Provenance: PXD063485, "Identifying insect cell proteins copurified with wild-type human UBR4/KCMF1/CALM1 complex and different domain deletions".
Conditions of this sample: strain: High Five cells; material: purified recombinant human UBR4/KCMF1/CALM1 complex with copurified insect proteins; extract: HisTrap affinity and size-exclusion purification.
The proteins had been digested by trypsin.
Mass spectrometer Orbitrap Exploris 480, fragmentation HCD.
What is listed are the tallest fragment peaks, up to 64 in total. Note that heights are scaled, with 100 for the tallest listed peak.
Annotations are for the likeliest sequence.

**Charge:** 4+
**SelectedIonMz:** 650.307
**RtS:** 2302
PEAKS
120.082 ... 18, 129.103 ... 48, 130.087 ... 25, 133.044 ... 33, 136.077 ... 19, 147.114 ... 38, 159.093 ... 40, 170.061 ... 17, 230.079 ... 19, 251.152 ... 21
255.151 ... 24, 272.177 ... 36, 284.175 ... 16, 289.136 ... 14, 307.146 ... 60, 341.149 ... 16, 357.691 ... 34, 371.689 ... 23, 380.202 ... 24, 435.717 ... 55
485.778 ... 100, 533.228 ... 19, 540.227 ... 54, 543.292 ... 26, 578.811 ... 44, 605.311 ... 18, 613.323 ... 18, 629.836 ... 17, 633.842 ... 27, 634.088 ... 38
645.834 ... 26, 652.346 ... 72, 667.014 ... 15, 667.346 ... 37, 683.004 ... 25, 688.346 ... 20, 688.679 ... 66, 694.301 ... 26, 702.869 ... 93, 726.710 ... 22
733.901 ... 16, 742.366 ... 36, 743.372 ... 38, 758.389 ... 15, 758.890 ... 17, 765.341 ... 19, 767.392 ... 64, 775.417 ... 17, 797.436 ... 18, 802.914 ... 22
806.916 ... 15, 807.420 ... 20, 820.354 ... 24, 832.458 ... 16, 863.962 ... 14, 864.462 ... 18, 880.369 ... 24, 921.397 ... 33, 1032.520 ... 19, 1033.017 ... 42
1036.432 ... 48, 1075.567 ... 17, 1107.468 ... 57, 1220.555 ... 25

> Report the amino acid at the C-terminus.
That is arginine (R).

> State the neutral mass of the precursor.
Multiplying (m/z − 1.00728) by 4 gives a neutral mass of 2597.199 Da.

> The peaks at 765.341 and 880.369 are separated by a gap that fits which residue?
Observed 115.028, residue mass 115.027, matched to aspartate (D).

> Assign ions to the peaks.
120.08  Imm-F
133.04  Imm-C(cam)
251.15  b2
341.15  internal PGAD
485.78  y9(2+)
533.23  b10(2+)
540.23  b4
543.29  y10(2+)
578.81  y11(2+)
652.35  y12(2+)
694.30  b6
702.87  y13(2+)
758.39  y14-H2O(2+)
758.89  y14-H2O(2+)+i
765.34  b7
767.39  y14(2+)
797.44  y7-NH3
802.91  y15(2+)
880.37  b8

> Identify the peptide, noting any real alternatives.
HLC(+57.02)EPGADNAETFADGVPREGLSR [very high, 99%]

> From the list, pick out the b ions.
b2, b4, b6, b7, b8 and b10.

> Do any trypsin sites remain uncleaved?
n = 1; after R19.

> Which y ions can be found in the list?
y9, y10, y11, y12, y13, y14 and y15.

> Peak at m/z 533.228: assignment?
m/z 533.228 is due to b10(2+), that is, the first 10 residues (HLCEPGADNA), charge 2+.